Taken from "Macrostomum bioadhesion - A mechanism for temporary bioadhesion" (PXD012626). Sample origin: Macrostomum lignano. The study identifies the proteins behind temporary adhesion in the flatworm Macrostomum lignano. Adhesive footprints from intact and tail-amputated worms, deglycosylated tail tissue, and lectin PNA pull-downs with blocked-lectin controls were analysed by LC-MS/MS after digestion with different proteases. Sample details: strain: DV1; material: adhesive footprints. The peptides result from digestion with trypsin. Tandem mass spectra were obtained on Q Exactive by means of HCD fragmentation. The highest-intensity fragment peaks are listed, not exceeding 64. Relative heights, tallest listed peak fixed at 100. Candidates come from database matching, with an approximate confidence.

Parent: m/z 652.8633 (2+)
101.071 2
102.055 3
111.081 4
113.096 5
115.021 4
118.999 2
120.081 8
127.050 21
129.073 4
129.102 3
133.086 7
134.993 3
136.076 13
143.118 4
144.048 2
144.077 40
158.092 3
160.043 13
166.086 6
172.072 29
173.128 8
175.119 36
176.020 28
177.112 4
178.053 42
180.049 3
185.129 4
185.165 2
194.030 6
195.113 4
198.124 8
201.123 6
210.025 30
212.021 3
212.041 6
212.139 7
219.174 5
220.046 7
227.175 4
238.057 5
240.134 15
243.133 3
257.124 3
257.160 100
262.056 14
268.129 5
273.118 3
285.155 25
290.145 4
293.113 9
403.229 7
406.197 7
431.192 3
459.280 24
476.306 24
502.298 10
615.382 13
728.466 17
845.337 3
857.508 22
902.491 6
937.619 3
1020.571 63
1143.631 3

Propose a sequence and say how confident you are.
[+57.0215]-NIYELLVLDR (confidence 0.85); else something unlisted (confidence 0.15)

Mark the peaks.
a2 = 257.160, y8 = 1020.571, a1 = 144.077, y1 = 175.119, b1 = 172.072, b2 = 285.155, y7 = 857.508, y6 = 728.466, Imm-Y = 136.076, y5 = 615.382, y4 = 502.298, internal-YE = 293.113, y3 = 403.229, internal-IYE = 406.197, b7 = 902.491, b2-NH3 = 268.129, y2 = 290.145, internal-LL = 227.175, y2-NH3 = 273.118, y1-NH3 = 158.092, internal-EL = 243.133, b3-NH3 = 431.192, Imm-E = 102.055

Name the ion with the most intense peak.
It is a2 at m/z 257.160: the first 2 residues (NI), charge 1+, minus CO.

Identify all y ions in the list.
y1, y2, y3, y4, y5, y6, y7 and y8.

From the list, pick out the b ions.
b1, b2 and b7.